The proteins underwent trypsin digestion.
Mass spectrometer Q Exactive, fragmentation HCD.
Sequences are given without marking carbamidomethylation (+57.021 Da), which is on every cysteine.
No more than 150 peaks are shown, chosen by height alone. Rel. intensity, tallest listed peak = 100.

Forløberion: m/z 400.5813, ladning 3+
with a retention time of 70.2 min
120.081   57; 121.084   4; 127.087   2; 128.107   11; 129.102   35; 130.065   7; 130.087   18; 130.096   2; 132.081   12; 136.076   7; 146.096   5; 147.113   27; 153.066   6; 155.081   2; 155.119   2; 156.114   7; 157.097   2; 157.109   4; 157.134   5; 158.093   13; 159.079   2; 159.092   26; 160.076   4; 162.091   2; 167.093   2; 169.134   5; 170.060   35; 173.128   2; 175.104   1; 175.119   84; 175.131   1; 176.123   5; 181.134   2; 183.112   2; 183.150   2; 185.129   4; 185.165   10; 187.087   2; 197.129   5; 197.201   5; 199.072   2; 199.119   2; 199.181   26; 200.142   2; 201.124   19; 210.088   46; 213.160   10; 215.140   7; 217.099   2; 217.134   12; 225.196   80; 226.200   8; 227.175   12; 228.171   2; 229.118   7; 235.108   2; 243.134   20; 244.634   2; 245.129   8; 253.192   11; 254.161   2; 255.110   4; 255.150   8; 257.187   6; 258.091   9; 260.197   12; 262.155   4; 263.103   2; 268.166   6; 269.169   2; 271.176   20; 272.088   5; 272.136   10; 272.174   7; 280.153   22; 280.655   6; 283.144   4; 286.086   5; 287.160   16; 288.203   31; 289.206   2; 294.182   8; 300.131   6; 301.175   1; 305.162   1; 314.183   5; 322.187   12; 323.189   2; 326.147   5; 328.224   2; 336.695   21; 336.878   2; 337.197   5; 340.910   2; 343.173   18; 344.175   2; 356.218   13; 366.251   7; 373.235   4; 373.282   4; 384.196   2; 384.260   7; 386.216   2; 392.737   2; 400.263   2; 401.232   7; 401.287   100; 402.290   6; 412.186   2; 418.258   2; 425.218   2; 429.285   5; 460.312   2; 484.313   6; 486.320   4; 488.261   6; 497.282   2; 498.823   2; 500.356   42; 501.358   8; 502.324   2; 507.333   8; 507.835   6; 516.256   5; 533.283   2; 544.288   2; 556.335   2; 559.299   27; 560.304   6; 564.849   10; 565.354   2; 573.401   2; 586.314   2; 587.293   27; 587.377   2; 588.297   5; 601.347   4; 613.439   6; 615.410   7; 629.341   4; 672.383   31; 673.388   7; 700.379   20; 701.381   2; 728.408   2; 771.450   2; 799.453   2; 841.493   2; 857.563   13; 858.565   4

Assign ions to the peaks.
y1 +R	175.12
y2 +I	288.20
y4 +VL	500.36
y5 +L	613.44
y7 +PF	857.56
y7^2	429.29
y8^2 +R	507.33
y9^2 +N[Deamidated]	564.85
b3 +AN[Deamidated]R	343.17
b5 +PF	587.29
b6 +L	700.38
b7 +V	799.45
y1-H2O	157.11
y1-NH3	158.09
y2-NH3	271.18
y3-NH3	384.26
y8-NH3^2	498.82
y9-NH3^2	556.34
b3-NH3	326.15
a5	559.30
a6	672.38
a7	771.45
int. RPF	401.23
int. N[Deamidated]RPF	516.26
Imm-F	120.08
Imm-F iso1	121.08
y1 iso1	176.12
y2 iso1	289.21
b3 iso1	344.18
y4 iso1	501.36
y8^2 iso1	507.84
a5 iso1	560.30
y9^2 iso1	565.35
b5 iso1	588.30
a6 iso1	673.39
b6 iso1	701.38
y7 iso1	858.57

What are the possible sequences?
AN[Deamidated]RPFLVLIR
Conf.: 0.99

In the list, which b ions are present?
b3, b5, b6 and b7.